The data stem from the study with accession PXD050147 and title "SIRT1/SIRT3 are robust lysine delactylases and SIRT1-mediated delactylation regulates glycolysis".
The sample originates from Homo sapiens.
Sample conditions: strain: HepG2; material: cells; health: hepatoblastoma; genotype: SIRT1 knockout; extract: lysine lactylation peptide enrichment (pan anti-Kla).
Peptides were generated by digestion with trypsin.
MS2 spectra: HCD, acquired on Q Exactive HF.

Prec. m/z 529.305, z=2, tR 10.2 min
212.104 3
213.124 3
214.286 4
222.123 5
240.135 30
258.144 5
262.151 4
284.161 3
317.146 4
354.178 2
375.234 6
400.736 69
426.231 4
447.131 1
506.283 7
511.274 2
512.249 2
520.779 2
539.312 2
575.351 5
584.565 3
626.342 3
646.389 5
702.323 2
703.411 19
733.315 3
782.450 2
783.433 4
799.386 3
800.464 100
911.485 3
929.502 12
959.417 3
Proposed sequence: KEPGAK[Lactyl]ISR
How sure: 0.75
Other contenders: another sequence or form, probability 0.25
Observed mass: 1056.595 Da
Fragment matches: {"y7": 800.464, "y7(2+)": 400.736, "b2-H2O": 240.135, "y6": 703.411, "y8": 929.502, "y3": 375.234, "b2": 258.144, "y4": 575.351, "y5": 646.389, "y7-NH3": 783.433, "y2": 262.151, "y7-H2O": 782.450}